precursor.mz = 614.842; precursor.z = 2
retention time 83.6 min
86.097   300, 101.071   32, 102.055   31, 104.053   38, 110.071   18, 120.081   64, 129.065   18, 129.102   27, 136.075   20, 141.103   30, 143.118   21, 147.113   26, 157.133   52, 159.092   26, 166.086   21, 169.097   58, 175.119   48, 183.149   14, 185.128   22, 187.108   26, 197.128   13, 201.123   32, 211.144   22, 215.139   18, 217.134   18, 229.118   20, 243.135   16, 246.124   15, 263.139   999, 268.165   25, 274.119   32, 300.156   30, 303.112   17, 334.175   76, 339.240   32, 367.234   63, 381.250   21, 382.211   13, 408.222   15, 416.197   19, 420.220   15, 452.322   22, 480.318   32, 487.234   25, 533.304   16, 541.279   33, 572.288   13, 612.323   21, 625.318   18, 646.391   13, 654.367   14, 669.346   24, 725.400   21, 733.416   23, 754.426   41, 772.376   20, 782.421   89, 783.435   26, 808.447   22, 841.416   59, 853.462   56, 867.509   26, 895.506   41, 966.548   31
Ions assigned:
- 166.086: y1
- 263.139: y2
- 334.175: y3
- 211.144: b2
- 381.250: b4
- 480.318: b5
- 654.367: b6
- 725.400: b7
- 782.421: b8
- 895.506: b9
- 966.548: b10
- 183.149: a2
- 452.322: a5
- 754.426: a8
- 867.509: a9
- 101.071: AG-CO internal
- 129.065: AG internal
- 141.103: AP-CO internal
- 157.133: IA-CO internal
- 169.097: AP internal
- 185.128: IA internal
- 268.165: PLG internal
- 303.112: C[Propionamide]AG internal
- 367.234: PLGV internal
- 416.197: C[Propionamide]AGI internal
- 541.279: PLGVC[Propionamide] internal
- 86.097: immonium L/I
- 120.081: immonium F
Suggested sequence: LPLGVC[Propionamide]AGIAPF
Conf.: 0.99
Modifications: propionamide on C6 | Elemental formula: C58H93N13O14S | Explained intensity: 71% | Cleavages seen: 9 of 11 | Measured neutral mass: 1227.669 Da | Termini: one end was not made by the enzyme

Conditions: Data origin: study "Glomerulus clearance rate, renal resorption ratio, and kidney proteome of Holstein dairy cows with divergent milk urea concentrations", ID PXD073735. The sample analysed here came from Bos taurus. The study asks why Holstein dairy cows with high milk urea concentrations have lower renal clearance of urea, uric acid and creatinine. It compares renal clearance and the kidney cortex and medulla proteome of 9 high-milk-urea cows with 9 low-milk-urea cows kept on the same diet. Digestion of the proteins employed trypsin. Run on Q Exactive HF.